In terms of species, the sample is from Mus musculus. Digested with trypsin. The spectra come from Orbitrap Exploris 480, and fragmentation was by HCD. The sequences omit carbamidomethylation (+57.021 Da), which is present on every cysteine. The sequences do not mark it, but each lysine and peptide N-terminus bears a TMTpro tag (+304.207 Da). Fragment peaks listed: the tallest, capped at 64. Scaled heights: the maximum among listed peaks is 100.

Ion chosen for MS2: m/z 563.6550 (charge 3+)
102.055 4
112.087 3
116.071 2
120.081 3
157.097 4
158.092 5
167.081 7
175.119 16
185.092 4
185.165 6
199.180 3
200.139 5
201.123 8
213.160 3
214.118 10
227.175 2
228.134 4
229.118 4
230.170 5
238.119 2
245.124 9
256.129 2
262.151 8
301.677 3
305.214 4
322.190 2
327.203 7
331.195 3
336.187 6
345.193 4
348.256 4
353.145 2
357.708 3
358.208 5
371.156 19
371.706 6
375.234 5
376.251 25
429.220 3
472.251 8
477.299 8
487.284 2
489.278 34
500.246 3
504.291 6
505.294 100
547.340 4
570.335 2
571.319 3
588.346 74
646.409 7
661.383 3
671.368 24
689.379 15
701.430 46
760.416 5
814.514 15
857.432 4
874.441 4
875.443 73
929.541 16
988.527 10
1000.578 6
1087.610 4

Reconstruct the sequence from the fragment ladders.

A neutral mass of 1687.943 Da follows from the precursor at m/z 563.6550 with charge 3+.

Reading from the C-terminal end, the y series starts at water plus a proton (19.018):
y1 175.119: +156.101 = R
y2 262.151: +87.032 = S
y3 375.234: +113.083 = L/I
y4 489.278: +114.044 = N
y5 588.346: +99.068 = V
y6 701.430: +113.084 = L/I
y7 814.514: +113.084 = L/I
y8 929.541: +115.027 = D
y9 1000.578: +71.037 = A
y10 1087.610: +87.032 = S
Final y -> MH+: 601.34 = a gap, left open

Here is the b series, read from the N-terminus and starting from a proton (1.007):
b1 376.251: +375.244 = A with the terminal +304.21
b2 505.294: +129.043 = E
b4 689.379: +184.085 = a gap that fits P + S (order open)
b5 760.416: +71.037 = A
b6 875.443: +115.027 = D
b7 988.527: +113.084 = L/I

From b 505.294, y 1087.610 and the neutral mass: 97.05 = P

So the match is AEPSADLLVNLSR, and its mass works out to 1687.943 Da. The steps do not tell L from I, so the letters chosen there are not shown by the ladders.

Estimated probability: 99%
Peak labels: b2+ 505.294, y5+ 588.346, b6+ 875.443, y6+ 701.430, y4+ 489.278, b1+ 376.251, b4-H2O+ 671.368, int. PSAD 371.156, y1+ 175.119, y8+ 929.541, y7+ 814.514, b4+ 689.379, b7+ 988.527, int. VN 214.118, y2-NH3+ 245.124, a2+ 477.299, y2+ 262.151, int. LS 201.123, y4-NH3+ 472.251, int. PS-H2O 167.081, int. LVN 327.203, y9+ 1000.578, int. LV-CO 185.165, int. NL-CO 200.139, y3+ 375.234, y1-NH3+ 158.092, y3-NH3+ 358.208, b5+ 760.416, int. DL 229.118, b6-H2O+ 857.432, int. PS-CO 157.097, immonium E 102.055, cleaved tag 305.214, int. NL 228.134, y10+ 1087.610, int. PS 185.092, a1+ 348.256, int. LV 213.160, y5-NH3+ 571.319, int. LL-CO 199.180, a4+ 661.383, immonium R-NH3 112.087, int. LL 227.175, y5-H2O+ 570.335, int. PSA-H2O 238.119, int. PSA 256.129, b2-H2O+ 487.284